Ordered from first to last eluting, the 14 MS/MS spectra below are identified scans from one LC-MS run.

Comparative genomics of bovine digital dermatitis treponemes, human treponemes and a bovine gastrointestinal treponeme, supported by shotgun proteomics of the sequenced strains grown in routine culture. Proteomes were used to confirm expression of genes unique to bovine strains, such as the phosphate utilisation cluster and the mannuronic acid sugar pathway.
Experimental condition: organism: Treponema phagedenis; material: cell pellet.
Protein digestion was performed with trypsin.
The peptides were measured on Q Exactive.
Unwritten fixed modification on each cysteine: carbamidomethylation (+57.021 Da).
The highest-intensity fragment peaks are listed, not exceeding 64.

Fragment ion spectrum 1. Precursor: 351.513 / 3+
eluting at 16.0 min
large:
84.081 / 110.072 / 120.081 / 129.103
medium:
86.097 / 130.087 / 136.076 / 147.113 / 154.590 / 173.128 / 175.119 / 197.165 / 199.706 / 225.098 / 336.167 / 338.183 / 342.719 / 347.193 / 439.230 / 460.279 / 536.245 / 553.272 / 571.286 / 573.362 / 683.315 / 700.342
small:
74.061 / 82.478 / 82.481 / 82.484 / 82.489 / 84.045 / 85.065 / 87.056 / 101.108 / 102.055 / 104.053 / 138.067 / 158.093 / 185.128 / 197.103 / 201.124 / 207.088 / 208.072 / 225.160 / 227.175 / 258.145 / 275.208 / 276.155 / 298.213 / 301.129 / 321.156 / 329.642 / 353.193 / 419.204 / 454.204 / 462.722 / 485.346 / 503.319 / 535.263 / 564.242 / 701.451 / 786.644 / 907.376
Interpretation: KSHFNTYR
Estimated confidence: firm
Theoretical neutral mass: 1051.5199 Da
Cleavages seen: 7 of 7
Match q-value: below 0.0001
What each peak is: {"immonium T": 74.061, "immonium K-NH3": 84.081, "immonium N": 87.056, "a1": 101.108, "immonium H": 110.072, "immonium F": 120.081, "immonium Y": 136.076, "y1-NH3": 158.093, "y1": 175.119, "y2-NH3": 321.156, "b3-NH3": 336.167, "y2": 338.183, "b3": 353.193, "y6 2+": 419.204, "y3": 439.230, "y7-NH3 2+": 454.204, "y7 2+": 462.722, "y4-H2O": 535.263, "y4-NH3": 536.245, "y4": 553.272, "y5-NH3": 683.315, "y5": 700.342}

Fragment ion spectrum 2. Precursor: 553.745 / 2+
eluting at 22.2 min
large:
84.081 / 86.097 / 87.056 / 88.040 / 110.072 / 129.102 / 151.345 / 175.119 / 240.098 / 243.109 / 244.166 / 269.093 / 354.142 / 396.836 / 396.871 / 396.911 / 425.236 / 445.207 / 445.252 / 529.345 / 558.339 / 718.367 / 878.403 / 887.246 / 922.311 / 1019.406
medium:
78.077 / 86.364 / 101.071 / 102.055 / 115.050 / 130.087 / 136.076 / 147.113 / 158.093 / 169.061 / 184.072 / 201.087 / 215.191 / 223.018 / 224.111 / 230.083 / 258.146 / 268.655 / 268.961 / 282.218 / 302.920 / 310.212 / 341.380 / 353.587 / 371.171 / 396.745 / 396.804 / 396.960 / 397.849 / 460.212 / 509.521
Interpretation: NNCCINGVR
Estimated confidence: firm
Theoretical neutral mass: 1105.4757 Da
Cleavages seen: 5 of 8
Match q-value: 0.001
What each peak is: {"immonium L/I": 86.097, "a1": 87.056, "y1-NH3": 158.093, "y1": 175.119, "y4": 445.252, "y5": 558.339, "y6": 718.367, "y7": 878.403}

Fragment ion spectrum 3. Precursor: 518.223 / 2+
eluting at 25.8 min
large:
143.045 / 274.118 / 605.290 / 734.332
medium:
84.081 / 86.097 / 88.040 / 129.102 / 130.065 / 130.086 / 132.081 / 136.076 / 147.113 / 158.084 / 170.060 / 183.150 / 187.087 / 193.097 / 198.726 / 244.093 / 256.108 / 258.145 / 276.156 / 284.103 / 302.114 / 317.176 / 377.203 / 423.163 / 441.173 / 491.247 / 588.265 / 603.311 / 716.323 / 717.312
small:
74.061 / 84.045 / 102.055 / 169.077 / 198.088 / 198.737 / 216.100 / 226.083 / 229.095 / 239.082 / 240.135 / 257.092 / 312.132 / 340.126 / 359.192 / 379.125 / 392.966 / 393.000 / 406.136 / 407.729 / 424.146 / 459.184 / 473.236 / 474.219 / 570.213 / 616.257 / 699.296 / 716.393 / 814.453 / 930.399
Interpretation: DWENNTEK
Estimated confidence: firm
Theoretical neutral mass: 1034.4305 Da
Cleavages seen: 6 of 7
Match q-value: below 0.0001
What each peak is: {"immonium T": 74.061, "immonium E-H2O": 84.045, "immonium K-NH3": 84.081, "a1": 88.040, "immonium E": 102.055, "y1-H2O": 129.102, "y1-NH3": 130.086, "y1": 147.113, "int(NT-H2O)": 198.088, "int(NT)": 216.100, "int(EN-H2O)": 226.083, "int(NN)": 229.095, "int(EN)": 244.093, "y2-H2O": 258.145, "a2": 274.118, "y2": 276.156, "b2-H2O": 284.103, "b2": 302.114, "y3-H2O": 359.192, "y3": 377.203, "int(ENNT)": 459.184, "y4-H2O": 473.236, "y4-NH3": 474.219, "y4": 491.247, "y5-NH3": 588.265, "y5": 605.290, "y6-H2O": 716.323, "y6-NH3": 717.312, "y6": 734.332}

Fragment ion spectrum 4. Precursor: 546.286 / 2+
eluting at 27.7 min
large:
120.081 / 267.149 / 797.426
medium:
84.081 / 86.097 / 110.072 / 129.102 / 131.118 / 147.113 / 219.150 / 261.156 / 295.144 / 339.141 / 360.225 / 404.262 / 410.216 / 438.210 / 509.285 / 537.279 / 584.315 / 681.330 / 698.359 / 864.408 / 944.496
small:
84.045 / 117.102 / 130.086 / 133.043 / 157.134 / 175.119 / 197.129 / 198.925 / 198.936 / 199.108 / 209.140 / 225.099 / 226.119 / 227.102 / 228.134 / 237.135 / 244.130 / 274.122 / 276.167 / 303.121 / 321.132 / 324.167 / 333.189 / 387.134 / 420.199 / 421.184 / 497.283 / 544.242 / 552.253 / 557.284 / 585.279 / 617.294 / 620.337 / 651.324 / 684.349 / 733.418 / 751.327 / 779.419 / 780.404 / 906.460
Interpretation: FFVNSHVNK
Estimated confidence: firm
Theoretical neutral mass: 1090.5560 Da
Cleavages seen: 8 of 8
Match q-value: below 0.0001
What each peak is: {"immonium K-NH3": 84.081, "immonium H": 110.072, "immonium F": 120.081, "y1-H2O": 129.102, "y1-NH3": 130.086, "y1": 147.113, "int(HV-CO)": 209.140, "int(SH)": 225.099, "int(HV)": 237.135, "y2-NH3": 244.130, "y2": 261.156, "a2": 267.149, "b2": 295.144, "int(NSH-H2O)": 321.132, "int(SHV)": 324.167, "int(NSH)": 339.141, "y3": 360.225, "int(VNSH)": 438.210, "y4": 497.283, "precursor-H2O 2+": 537.279, "y5": 584.315, "y6-NH3": 681.330, "y6": 698.359, "y7-H2O": 779.419, "y7-NH3": 780.404, "y7": 797.426, "y8": 944.496}

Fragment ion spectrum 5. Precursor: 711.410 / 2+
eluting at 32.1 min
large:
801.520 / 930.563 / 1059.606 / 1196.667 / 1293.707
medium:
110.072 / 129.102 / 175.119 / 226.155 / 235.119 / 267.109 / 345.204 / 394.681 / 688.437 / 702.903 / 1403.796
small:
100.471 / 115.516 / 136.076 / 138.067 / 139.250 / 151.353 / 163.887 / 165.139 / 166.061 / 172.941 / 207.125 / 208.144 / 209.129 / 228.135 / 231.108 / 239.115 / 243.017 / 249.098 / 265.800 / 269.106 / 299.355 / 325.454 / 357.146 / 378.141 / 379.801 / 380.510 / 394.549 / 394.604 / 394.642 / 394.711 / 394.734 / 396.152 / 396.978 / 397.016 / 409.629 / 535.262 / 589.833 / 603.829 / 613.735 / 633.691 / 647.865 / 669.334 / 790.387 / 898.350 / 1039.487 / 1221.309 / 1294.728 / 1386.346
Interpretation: KPHEEITVTVLR
Estimated confidence: firm
Theoretical neutral mass: 1420.8038 Da
Cleavages seen: 7 of 11
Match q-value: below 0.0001
What each peak is: {"immonium H": 110.072, "y1": 175.119, "int(PH-CO)": 207.125, "b2-H2O": 208.144, "b2-NH3": 209.129, "b2": 226.155, "int(PH)": 235.119, "int(HE-CO)": 239.115, "int(HE-H2O)": 249.098, "int(HE)": 267.109, "b3-H2O": 345.204, "int(HEE-H2O)": 378.141, "int(HEE)": 396.152, "y10-H2O 2+": 589.833, "y6": 688.437, "precursor-NH3 2+": 702.903, "y7": 801.520, "y8": 930.563, "y9": 1059.606, "y10": 1196.667, "y11": 1293.707}

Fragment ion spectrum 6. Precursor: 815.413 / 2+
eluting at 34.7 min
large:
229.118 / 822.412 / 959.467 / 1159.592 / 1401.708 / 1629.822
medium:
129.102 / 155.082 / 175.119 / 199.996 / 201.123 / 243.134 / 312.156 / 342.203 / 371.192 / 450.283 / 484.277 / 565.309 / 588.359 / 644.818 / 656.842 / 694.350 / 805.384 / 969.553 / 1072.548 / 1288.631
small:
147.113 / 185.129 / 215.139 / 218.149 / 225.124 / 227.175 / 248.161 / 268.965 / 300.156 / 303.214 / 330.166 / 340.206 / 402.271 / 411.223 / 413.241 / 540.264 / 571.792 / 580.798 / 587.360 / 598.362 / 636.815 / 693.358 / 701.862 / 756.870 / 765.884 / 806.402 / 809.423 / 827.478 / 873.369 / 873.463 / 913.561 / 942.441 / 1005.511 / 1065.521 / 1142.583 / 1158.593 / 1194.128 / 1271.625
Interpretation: VELESLHQEDFKR
Estimated confidence: firm
Theoretical neutral mass: 1628.8158 Da
Cleavages seen: 12 of 12
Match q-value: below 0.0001
What each peak is: {"y1": 175.119, "a2": 201.123, "int(EL-CO)": 215.139, "int(EL-H2O)": 225.124, "b2": 229.118, "int(EL)": 243.134, "y2": 303.214, "int(LES-H2O)": 312.156, "int(LES)": 330.166, "b3": 342.203, "y3": 450.283, "b5-H2O": 540.264, "y4": 565.309, "y9-NH3 2+": 571.792, "y10 2+": 644.818, "y5": 694.350, "y12-H2O 2+": 756.870, "y12 2+": 765.884, "y6-NH3": 805.384, "precursor-H2O 2+": 806.402, "y6": 822.412, "y7-NH3": 942.441, "y7": 959.467, "b9": 1065.521, "y8": 1072.548, "y9": 1159.592, "y10": 1288.631, "y11": 1401.708, "precursor": 1629.822}

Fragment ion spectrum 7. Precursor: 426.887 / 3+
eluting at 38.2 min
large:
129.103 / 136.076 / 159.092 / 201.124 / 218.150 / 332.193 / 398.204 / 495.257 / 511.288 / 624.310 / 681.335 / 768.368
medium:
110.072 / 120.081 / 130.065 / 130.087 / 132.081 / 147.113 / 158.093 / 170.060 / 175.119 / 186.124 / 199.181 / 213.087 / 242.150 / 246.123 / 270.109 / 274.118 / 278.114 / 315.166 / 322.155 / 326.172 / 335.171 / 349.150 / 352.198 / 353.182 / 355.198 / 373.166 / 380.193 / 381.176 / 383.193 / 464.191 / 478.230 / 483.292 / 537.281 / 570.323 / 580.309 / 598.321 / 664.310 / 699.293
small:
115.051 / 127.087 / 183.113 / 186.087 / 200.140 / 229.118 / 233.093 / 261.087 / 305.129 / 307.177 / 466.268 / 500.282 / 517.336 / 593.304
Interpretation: KGPDISWYNAK
Estimated confidence: firm
Theoretical neutral mass: 1277.6404 Da
Cleavages seen: 8 of 10
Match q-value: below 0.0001
What each peak is: {"y1-H2O": 129.103, "y1-NH3": 130.087, "immonium Y": 136.076, "y1": 147.113, "int(NA-CO)": 158.093, "immonium W": 159.092, "int(NA)": 186.087, "b2": 186.124, "y2-H2O": 200.140, "y2-NH3": 201.124, "int(PD)": 213.087, "y2": 218.150, "int(DI)": 229.118, "int(SW-CO)": 246.123, "int(GPD)": 270.109, "int(SW)": 274.118, "int(YN)": 278.114, "y3-NH3": 315.166, "int(PDI)": 326.172, "y3": 332.193, "int(YNA)": 349.150, "b4-H2O": 380.193, "b4-NH3": 381.176, "int(GPDI)": 383.193, "b4": 398.204, "int(WYN)": 464.191, "y4-NH3": 478.230, "a5": 483.292, "y4": 495.257, "b5": 511.288, "a6": 570.323, "b6-H2O": 580.309, "b6": 598.321, "y5-NH3": 664.310, "y5": 681.335, "y6": 768.368}

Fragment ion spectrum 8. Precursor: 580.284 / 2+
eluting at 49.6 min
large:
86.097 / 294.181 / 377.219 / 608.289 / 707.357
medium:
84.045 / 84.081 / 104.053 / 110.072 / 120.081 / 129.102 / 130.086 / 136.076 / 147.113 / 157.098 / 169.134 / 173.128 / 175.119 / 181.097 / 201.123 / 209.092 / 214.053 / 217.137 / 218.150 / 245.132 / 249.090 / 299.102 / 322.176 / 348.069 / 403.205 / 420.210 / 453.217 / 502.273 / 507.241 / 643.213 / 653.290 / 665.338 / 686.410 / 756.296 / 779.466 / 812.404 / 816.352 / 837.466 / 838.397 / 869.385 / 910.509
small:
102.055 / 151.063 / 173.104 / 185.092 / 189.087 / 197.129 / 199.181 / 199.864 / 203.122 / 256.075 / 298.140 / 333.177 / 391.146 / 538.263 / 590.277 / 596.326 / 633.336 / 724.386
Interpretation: (-17.03)-QPLMVTSSDAK
Estimated confidence: good
Theoretical neutral mass: 1158.5591 Da
Cleavages seen: 9 of 10
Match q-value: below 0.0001
What each peak is: {"a1": 84.045, "immonium K-NH3": 84.081, "immonium L/I": 86.097, "immonium M": 104.053, "y1-H2O": 129.102, "y1-NH3": 130.086, "y1": 147.113, "a2": 181.097, "int(TS)": 189.087, "y2-NH3": 201.123, "b2": 209.092, "int(LM-CO)": 217.137, "y2": 218.150, "int(LM)": 245.132, "a3": 294.181, "b3": 322.176, "y3": 333.177, "int(TSSD)": 391.146, "y4": 420.210, "b4": 453.217, "y5": 507.241, "y6-H2O": 590.277, "y6": 608.289, "y7": 707.357, "y8": 838.397}
Probably co-isolated: M(+15.99)EHNDIIIAPVLTEK/3 at m/z 580.31, with b5 643.213, y6 686.410, b6 756.296, b7 869.385

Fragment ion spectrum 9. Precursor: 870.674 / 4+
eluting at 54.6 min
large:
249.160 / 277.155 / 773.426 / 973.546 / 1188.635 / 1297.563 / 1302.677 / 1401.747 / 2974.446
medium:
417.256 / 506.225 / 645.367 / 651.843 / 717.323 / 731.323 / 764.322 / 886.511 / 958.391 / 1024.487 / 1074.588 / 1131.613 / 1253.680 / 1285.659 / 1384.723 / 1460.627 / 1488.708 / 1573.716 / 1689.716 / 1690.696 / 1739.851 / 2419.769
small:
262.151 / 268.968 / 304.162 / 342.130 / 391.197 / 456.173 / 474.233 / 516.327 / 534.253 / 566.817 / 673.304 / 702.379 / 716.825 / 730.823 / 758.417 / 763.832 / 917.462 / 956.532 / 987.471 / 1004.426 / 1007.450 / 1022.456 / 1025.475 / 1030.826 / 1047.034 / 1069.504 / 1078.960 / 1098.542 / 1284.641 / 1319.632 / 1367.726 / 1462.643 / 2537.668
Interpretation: YLNDPEIYNHELEGDYIVNGGTSIQEVNKR
Estimated confidence: good
Theoretical neutral mass: 3478.6641 Da
Cleavages seen: 14 of 29
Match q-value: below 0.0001
What each peak is: {"a2": 249.160, "b2": 277.155, "int(DPE)": 342.130, "b3": 391.197, "y3": 417.256, "int(NDPE)": 456.173, "b4": 506.225, "y4": 516.327, "y5": 645.367, "y12 2+": 651.843, "y6": 773.426, "y7": 886.511, "y8": 973.546, "y9": 1074.588, "y10": 1131.613, "y11": 1188.635, "y12-NH3": 1285.659, "y12": 1302.677, "y13-NH3": 1384.723, "y13": 1401.747, "y26": 2974.446}

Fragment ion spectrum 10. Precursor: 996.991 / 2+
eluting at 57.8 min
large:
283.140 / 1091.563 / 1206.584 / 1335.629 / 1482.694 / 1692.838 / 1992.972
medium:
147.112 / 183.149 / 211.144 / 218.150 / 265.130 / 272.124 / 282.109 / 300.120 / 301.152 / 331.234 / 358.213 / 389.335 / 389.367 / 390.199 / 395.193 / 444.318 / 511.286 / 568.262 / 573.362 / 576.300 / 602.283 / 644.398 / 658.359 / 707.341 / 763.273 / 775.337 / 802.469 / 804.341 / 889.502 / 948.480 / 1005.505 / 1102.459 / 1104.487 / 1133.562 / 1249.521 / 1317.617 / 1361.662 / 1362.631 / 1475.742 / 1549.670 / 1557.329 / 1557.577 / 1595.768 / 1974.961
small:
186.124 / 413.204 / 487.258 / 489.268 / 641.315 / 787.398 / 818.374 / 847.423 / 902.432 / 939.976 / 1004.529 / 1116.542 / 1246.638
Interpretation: (+42.01)-M(+15.99)DTLLDIQGLQMSVNEK
Estimated confidence: good
Theoretical neutral mass: 1991.9544 Da
Cleavages seen: 10 of 16
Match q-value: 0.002
What each peak is: {"y1": 147.112, "y3": 390.199, "y4": 489.268, "y5": 576.300, "y6": 707.341, "y7-NH3": 818.374, "y8": 948.480, "y9": 1005.505, "y10-NH3": 1116.542, "y10": 1133.562, "y11": 1246.638, "y12": 1361.662, "precursor": 1992.972}

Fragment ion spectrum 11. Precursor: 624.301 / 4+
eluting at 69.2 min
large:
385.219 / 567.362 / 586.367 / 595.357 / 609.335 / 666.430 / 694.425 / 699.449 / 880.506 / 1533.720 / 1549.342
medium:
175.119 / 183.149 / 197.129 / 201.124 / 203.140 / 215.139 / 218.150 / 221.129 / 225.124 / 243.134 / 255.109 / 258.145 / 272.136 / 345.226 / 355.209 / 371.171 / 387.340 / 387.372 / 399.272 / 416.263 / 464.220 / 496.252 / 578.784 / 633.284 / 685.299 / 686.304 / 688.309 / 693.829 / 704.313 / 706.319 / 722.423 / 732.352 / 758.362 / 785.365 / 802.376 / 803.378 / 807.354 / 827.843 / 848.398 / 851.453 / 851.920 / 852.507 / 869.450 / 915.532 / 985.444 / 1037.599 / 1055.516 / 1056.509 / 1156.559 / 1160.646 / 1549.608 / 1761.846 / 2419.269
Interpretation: EGFMQIAAIFTETADQEKEHAK
Estimated confidence: good
Theoretical neutral mass: 2493.1846 Da
Cleavages seen: 9 of 21
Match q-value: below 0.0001
What each peak is: {"y2-NH3": 201.124, "y2": 218.150, "y3": 355.209, "y10 2+": 578.784, "b6-H2O": 688.309, "y12 2+": 693.829, "b6": 706.319, "y13-H2O 2+": 758.362, "b8": 848.398, "y7": 869.450, "y9": 1055.516, "y10": 1156.559, "y13": 1533.720}

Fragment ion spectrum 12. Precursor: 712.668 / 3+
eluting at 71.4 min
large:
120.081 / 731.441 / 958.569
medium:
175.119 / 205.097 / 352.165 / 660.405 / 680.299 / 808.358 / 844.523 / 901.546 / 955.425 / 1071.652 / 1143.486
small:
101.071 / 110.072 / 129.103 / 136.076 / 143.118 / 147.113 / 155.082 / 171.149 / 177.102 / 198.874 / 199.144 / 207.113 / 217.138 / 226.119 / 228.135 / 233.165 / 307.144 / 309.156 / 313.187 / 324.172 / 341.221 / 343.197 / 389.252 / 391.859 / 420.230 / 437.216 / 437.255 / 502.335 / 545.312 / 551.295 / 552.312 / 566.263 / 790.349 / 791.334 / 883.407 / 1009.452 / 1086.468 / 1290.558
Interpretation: VVFSPGATSFGMFQNEFDR
Estimated confidence: firm
Theoretical neutral mass: 2134.9782 Da
Cleavages seen: 10 of 18
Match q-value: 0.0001
What each peak is: {"immonium Q": 101.071, "immonium F": 120.081, "a2": 171.149, "y1": 175.119, "b2": 199.144, "int(PGA)": 226.119, "y3": 437.216, "y4": 566.263, "y5": 680.299, "y6-H2O": 790.349, "y6-NH3": 791.334, "y6": 808.358, "y7": 955.425, "y8": 1086.468, "y9": 1143.486, "y10": 1290.558}
Probably co-isolated: FGFIGGIAGTIITR/2 at m/z 711.91, with b2 205.097, b3 352.165, y3 389.252, y4 502.335, y6 660.405, y7 731.441, y8 844.523, y9 901.546, y10 958.569, y11 1071.652

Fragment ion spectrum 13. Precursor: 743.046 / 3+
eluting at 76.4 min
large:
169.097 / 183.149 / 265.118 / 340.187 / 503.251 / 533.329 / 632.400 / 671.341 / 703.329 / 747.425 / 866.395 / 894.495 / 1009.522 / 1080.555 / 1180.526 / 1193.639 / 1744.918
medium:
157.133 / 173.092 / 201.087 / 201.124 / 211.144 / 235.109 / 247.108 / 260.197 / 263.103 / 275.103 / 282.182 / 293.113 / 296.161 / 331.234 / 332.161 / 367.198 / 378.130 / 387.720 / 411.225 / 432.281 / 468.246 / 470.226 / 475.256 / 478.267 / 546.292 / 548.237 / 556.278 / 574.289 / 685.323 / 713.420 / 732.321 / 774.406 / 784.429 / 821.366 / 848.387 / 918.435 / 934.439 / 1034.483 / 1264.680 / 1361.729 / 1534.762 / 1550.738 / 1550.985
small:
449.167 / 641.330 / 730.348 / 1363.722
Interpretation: EYAPIEYPAIADFDVTTALK
Estimated confidence: firm
Theoretical neutral mass: 2226.1096 Da
Cleavages seen: 15 of 19
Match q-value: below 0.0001
What each peak is: {"int(AP)": 169.097, "int(TA)": 173.092, "int(PI-CO)": 183.149, "int(VT)": 201.124, "int(PI)": 211.144, "int(YA)": 235.109, "y2": 260.197, "int(DF)": 263.103, "a2": 265.118, "b2-H2O": 275.103, "int(API)": 282.182, "b2": 293.113, "y3": 331.234, "int(YAP)": 332.161, "int(PIE)": 340.187, "int(DFD)": 378.130, "int(APIE)": 411.225, "y4": 432.281, "int(ADFD)": 449.167, "int(PAIAD)": 468.246, "int(PIEY)": 503.251, "y5": 533.329, "a5": 546.292, "b5-H2O": 556.278, "b5": 574.289, "y6": 632.400, "int(PIEYPA)": 671.341, "b6-H2O": 685.323, "b6": 703.329, "y7": 747.425, "b7-H2O": 848.387, "b7": 866.395, "y8": 894.495, "y9": 1009.522, "b9": 1034.483, "y10": 1080.555, "y11": 1193.639, "y12": 1264.680, "y13": 1361.729}

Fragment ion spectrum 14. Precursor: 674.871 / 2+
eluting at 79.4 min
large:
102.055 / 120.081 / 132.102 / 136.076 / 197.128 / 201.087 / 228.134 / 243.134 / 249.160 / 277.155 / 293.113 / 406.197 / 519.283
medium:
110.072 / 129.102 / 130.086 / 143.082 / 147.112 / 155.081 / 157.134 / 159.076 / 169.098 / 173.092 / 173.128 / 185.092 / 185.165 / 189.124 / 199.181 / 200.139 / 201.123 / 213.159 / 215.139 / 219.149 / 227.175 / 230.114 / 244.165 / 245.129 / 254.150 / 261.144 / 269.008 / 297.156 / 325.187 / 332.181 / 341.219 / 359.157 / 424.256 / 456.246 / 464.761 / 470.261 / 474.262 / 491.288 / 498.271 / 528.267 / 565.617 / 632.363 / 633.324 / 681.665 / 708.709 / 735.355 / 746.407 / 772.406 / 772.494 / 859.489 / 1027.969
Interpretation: IYEILNISAAEI
Estimated confidence: firm
Theoretical neutral mass: 1347.7286 Da
Cleavages seen: 9 of 11
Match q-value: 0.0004
What each peak is: {"immonium E": 102.055, "y1": 132.102, "immonium Y": 136.076, "int(SAA)": 230.114, "y2-H2O": 243.134, "a2": 249.160, "y2": 261.144, "b2": 277.155, "y3": 332.181, "int(ILN)": 341.219, "int(SAAE)": 359.157, "b3": 406.197, "int(EILN)": 470.261, "a4": 491.288, "b4": 519.283, "b5": 632.363, "b6": 746.407, "b7": 859.489}